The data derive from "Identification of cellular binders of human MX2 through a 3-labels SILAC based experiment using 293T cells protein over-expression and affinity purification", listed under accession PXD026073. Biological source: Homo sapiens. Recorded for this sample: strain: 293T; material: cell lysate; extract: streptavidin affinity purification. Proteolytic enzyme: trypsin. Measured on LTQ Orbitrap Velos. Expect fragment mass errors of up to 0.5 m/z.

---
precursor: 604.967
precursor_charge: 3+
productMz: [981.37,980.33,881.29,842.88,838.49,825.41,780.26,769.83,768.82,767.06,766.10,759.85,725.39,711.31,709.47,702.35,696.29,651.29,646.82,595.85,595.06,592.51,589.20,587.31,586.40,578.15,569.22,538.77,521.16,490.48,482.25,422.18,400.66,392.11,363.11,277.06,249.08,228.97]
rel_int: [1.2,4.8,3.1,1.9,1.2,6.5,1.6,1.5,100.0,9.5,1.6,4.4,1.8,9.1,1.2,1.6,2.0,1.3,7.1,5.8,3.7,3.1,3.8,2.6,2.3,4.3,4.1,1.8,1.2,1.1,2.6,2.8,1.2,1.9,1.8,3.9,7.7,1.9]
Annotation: 422.18 is y4, 482.25 is y8²⁺, 589.20 is y10²⁺ +TI, 646.82 is y11²⁺ +D, 711.31 is y12²⁺ +E, 768.82 is y13²⁺ +D, 825.41 is y14²⁺ +L, 277.06 is b2 +YL, 759.85 is y13-H2O²⁺, 249.08 is a2
Hits:
1. YLDEDTIYHLQPSGR[+6.0201] | 0.99
Modifications: a heavy SILAC label on R15
From protein: S-adenosylmethionine synthase isoform type-2 (MAT2A, P31153)